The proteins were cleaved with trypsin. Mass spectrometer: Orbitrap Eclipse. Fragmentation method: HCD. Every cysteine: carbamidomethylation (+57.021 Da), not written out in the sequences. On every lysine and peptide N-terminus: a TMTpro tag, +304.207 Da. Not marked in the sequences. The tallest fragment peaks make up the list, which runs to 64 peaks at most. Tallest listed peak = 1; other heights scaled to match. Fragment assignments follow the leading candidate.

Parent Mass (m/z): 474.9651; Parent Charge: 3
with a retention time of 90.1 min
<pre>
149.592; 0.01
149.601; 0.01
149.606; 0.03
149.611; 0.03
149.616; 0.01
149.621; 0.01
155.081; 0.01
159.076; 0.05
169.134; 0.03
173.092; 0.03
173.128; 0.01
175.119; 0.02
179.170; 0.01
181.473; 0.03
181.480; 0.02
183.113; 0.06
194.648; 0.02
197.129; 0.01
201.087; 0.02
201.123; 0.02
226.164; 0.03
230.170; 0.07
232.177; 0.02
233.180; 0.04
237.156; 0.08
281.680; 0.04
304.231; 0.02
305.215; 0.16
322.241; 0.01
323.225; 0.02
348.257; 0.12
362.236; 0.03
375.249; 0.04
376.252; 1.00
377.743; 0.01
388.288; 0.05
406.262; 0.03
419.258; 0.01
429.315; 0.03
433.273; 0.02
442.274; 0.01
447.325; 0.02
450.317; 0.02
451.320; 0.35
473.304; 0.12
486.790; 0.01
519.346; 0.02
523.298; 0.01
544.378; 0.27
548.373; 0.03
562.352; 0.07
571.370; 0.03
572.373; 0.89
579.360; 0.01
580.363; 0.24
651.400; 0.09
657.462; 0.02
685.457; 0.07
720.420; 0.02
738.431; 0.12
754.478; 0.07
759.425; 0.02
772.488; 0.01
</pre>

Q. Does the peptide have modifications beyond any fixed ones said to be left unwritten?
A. No.

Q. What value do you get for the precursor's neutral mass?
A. 1421.873 Da, obtained as 3 × (m/z − 1.00728).

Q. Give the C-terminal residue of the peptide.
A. K, lysine.

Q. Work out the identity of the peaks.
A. 376.252 -> b1; 572.373 -> b3; 451.320 -> y1; 544.378 -> a3; 580.363 -> y2; 305.215 -> tag ion; 473.304 -> b2; 738.431 -> y4; 348.257 -> a1; 651.400 -> y3; 685.457 -> b4; 754.478 -> b5-H2O; 562.352 -> y2-H2O; 183.113 -> int. IS-H2O; 159.076 -> int. SA; 281.680 -> y2-H2O^2; 173.092 -> int. AE-CO; 169.134 -> int. PV-CO; 226.164 -> y1^2; 657.462 -> a4; 201.123 -> int. IS; 201.087 -> int. AE; 720.420 -> y4-H2O; 197.129 -> int. PV; 772.488 -> b5; 173.128 -> int. IS-CO

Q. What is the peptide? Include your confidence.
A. APVISAEK
Est. probability: 99%